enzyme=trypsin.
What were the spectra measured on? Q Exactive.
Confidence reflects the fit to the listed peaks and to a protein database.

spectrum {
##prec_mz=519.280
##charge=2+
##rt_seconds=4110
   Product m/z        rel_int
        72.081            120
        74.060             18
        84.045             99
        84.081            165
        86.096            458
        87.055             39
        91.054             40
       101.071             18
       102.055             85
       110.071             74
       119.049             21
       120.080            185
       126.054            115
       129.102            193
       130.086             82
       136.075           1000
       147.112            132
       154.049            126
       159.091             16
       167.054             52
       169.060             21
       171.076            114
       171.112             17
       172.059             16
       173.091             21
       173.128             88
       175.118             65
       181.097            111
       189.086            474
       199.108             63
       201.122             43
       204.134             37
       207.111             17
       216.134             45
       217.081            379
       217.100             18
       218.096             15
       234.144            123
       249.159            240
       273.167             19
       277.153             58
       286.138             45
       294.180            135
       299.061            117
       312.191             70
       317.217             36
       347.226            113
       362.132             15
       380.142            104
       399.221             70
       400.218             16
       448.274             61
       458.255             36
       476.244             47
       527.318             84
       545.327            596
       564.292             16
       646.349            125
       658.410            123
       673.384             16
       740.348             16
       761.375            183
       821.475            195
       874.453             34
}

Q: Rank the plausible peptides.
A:
1. SEYLPTLSK 0.99

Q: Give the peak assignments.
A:
immonium Y 136.08
y5 545.33
a2 189.09
immonium L/I 86.10
b2 217.08
YL-CO internal 249.16
y7 821.48
y1-H2O 129.10
immonium K-NH3 84.08
LPT-H2O internal 294.18
y1 147.11
y2 234.14
y6 658.41
y3 347.23
PT-H2O internal 181.10
b3 380.14
immonium E-H2O 84.05
LS-CO internal 173.13
immonium E 102.06
y5-H2O 527.32
y1-NH3 130.09
LPT internal 312.19
PTLS internal 399.22
PT internal 199.11
y4 448.27
YL internal 277.15
y2-H2O 216.13
LS internal 201.12
y5++ 273.17
immonium T 74.06
PT-CO internal 171.11
b3-H2O 362.13

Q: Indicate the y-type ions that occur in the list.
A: y1, y2, y3, y4, y5, y6 and y7.

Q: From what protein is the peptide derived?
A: Lipase maturation factor (MEDL_9336, A0A8S3QCE1), residues 316 to 324.